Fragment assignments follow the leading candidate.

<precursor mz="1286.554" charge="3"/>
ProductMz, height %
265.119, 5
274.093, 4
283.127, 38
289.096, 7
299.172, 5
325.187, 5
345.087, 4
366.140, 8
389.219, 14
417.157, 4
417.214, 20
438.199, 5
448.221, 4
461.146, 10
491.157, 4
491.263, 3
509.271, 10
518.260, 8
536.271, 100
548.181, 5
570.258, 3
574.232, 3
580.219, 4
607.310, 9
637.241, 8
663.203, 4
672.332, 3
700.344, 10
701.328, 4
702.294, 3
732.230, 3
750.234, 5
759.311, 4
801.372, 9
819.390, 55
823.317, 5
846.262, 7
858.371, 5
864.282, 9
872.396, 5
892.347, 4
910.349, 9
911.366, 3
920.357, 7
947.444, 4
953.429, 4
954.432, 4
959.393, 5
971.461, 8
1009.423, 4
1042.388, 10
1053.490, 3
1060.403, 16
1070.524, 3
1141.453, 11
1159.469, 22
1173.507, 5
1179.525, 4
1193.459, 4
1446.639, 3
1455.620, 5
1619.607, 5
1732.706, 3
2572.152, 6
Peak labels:
283.127,y2
536.271,y5
607.310,y6
819.390,y8
947.444,y9
1455.620,y14
491.157,b4
548.181,b5
663.203,b6
750.234,b7
864.282,b9
1060.403,b11
1159.469,b12
1619.607,b16
1732.706,b17
265.119,y2-H2O
518.260,y5-H2O
801.372,y8-H2O
345.087,b3-H2O
732.230,b7-H2O
846.262,b9-H2O
1042.388,b11-H2O
1141.453,b12-H2O
289.096,int C(+57.02)Q
299.172,int LQG
325.187,int APGV
417.157,int GC(+57.02)AQ
417.214,int PGVY
438.199,int PDAPG
461.146,int C(+57.02)QGD
Putative peptide: DSC(+57.02)QGDSGGPVVC(+57.02)NGELQGIVSWGYGC(+57.02)AQPDAPGVYT (0.90)
Modifications: carbamidomethylation on C3, carbamidomethylation on C13 and carbamidomethylation on C27; Share of listed intensity explained: 69%; Backbone bonds with an ion: 15 of 36; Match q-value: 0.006; Protein match: Anionic trypsin-2 (Prss2, P07146); Residues: 194-230; Precursor neutral mass: 3856.640 Da; Order not fixed by the main ion series: D1-Q4, P10-V11, C13-E16, Q18-W23, G24-A28, P30-D31, P33-V35, Y36-T37

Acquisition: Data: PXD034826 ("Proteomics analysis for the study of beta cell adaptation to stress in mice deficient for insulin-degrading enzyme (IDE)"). The analysed material came from Mus musculus. The digest was prepared with trypsin. The measurements were made on timsTOF. Processing: isotope clusters collapsed and converted to charge 1; other peaks left as measured.